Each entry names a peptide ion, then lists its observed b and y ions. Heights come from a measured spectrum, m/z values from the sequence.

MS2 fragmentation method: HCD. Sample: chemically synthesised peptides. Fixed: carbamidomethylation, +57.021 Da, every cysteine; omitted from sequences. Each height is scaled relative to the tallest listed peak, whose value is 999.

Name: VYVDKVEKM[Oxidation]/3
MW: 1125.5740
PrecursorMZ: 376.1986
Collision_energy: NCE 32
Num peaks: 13
166.053 899 y1+
263.139 500 b2+
294.148 849 y2+
325.681 450 y5++
383.194 649 y6++
423.191 749 y3+
432.728 599 y7++
514.260 250 y8++
522.259 849 y4+
605.329 200 b5+
650.354 500 y5+
765.381 999 y6+
864.450 150 y7+

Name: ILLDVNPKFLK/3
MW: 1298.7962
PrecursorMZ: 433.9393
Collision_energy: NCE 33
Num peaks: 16
147.113 230 y1+
227.175 360 b2+
260.197 90 y2+
316.710 40 y5++
373.732 110 y6++
407.265 180 y3+
423.266 170 y7++
480.779 230 y8++
535.360 90 y4+
537.321 370 y9++
593.863 50 y10++
632.413 999 y5+
746.456 450 y6+
845.524 330 y7+
960.551 599 y8+
1073.635 60 y9+

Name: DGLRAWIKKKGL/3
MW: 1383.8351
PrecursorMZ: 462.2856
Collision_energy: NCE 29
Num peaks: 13
132.102 333 y1+
287.208 333 y5++
317.218 166 y3+
350.182 166 b6++
445.313 500 y4+
573.408 999 y5+
598.867 333 b10++
606.901 166 y10++
627.378 333 b11++
635.411 333 y11++
686.492 166 y6+
699.357 666 b6+
812.441 333 b7+

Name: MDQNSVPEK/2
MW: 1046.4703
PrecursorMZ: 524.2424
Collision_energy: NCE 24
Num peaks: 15
147.113 80 y1+
247.075 230 b2+
276.155 40 y2+
373.208 999 y3+
375.133 90 b3+
401.209 180 y7++
458.722 50 y8++
472.277 80 y4+
489.176 50 b4+
559.309 120 y5+
576.208 50 b5+
673.352 230 y6+
675.277 110 b6+
801.410 270 y7+
916.437 400 y8+

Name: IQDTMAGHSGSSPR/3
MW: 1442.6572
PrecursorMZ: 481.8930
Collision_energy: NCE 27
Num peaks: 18
242.150 160 b2+
272.172 20 y2+
357.177 30 b3+
359.204 10 y3+
364.178 50 y7++
392.688 70 y8++
428.207 130 y9++
446.236 10 y4+
493.727 120 y10++
503.257 80 y5+
544.251 180 y11++
590.289 180 y6+
601.765 999 y12++
665.794 330 y13++
727.348 50 y7+
784.370 120 y8+
855.407 80 y9+
986.447 20 y10+

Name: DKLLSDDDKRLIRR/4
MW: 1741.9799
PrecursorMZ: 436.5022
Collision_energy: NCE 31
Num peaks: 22
175.119 200 y1+
244.129 200 b2+
281.200 979 y6+++
319.542 240 y7+++
357.213 170 b3+
357.884 300 y8+++
396.227 60 y9+++
421.296 300 y6++
425.237 400 y10+++
462.932 759 y11+++
470.297 80 b4+
478.809 150 y7++
500.627 430 y12+++
523.630 10 b13+++
536.323 160 y8++
543.325 20 y13+++
593.836 160 y9++
637.352 999 y10++
672.356 30 b6+
693.894 250 y11++
787.383 30 b7+
902.410 30 b8+

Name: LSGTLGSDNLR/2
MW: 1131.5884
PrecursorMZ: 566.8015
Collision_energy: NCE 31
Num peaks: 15
175.119 40 y1+
201.123 160 b2+
258.145 20 b3+
288.203 10 y2+
359.193 120 b4+
387.709 50 y7++
402.246 90 y3+
472.277 20 b5+
517.273 50 y4+
604.305 150 y5+
661.326 999 y6+
774.410 430 y7+
875.458 90 y8+
932.480 370 y9+
1019.512 250 y10+

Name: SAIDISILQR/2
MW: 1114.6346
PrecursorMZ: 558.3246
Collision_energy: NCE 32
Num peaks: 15
159.076 290 b2+
175.119 100 y1+
272.160 110 b3+
303.178 90 y2+
365.235 20 y6++
387.187 290 b4+
416.262 180 y3+
479.290 10 y8++
500.271 30 b5+
529.346 190 y4+
587.304 10 b6+
616.378 929 y5+
729.462 460 y6+
844.489 999 y7+
957.573 200 y8+

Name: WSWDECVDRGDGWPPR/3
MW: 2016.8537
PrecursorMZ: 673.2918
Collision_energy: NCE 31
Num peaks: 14
175.119 91 y1+
274.119 172 b2+
369.224 192 y3+
470.741 202 y8++
528.255 141 y9++
577.789 101 y10++
612.325 303 y5+
657.804 353 y11++
722.325 515 y12++
779.839 999 y13++
784.374 71 y7+
872.878 989 y14++
916.394 969 y15++
940.475 30 y8+

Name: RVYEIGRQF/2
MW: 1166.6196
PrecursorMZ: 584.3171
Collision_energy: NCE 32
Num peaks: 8
437.748 999 b7++
501.778 250 b8++
548.283 749 b4+
620.352 500 y5+
661.367 500 b5+
718.388 250 b6+
912.457 500 y7+
1011.526 250 y8+

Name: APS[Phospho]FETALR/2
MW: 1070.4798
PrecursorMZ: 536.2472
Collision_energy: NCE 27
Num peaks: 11
169.097 160 b2+
175.119 70 y1+
288.203 40 y2+
336.096 60 b3+
359.240 60 y3+
460.288 250 y4+
500.729 999 y8++
589.330 240 y5+
612.207 30 b5+
736.399 170 y6+
903.397 190 y7+

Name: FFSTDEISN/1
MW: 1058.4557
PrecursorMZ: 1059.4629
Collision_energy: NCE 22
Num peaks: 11
220.093 40 y2+
333.177 50 y3+
382.176 40 b3+
462.219 40 y4+
577.246 50 y5+
598.251 150 b5+
678.294 70 y6+
727.293 500 b6+
765.326 200 y7+
840.377 999 b7+
927.409 320 b8+

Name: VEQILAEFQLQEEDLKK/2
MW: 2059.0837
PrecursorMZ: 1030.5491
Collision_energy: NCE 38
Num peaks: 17
147.113 30 y1+
229.118 390 b2+
275.208 110 y2+
357.177 999 b3+
388.292 90 y3+
470.261 190 b4+
503.319 70 y4+
583.345 10 b5+
632.361 200 y5+
761.404 150 y6+
889.463 90 y7+
1002.547 120 y8+
1130.605 60 y9+
1277.674 130 y10+
1406.716 90 y11+
1477.753 150 y12+
1590.837 80 y13+

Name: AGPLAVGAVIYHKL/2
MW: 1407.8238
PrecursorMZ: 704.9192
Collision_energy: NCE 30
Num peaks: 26
129.066 10 b2+
132.102 120 y1+
226.119 470 b3+
260.197 240 y2+
339.203 320 b4+
397.256 410 y3+
410.240 829 b5+
509.308 330 b6+
535.821 40 y10++
560.319 330 y4+
566.330 60 b7+
592.364 20 y11++
637.367 90 b8+
640.890 390 y12++
669.401 70 y13++
673.403 180 y5+
736.435 60 b9+
772.472 120 y6+
843.509 140 y7+
849.519 30 b10+
900.530 999 y8+
999.599 739 y9+
1012.583 20 b11+
1070.636 529 y10+
1149.641 70 b12+
1183.720 70 y11+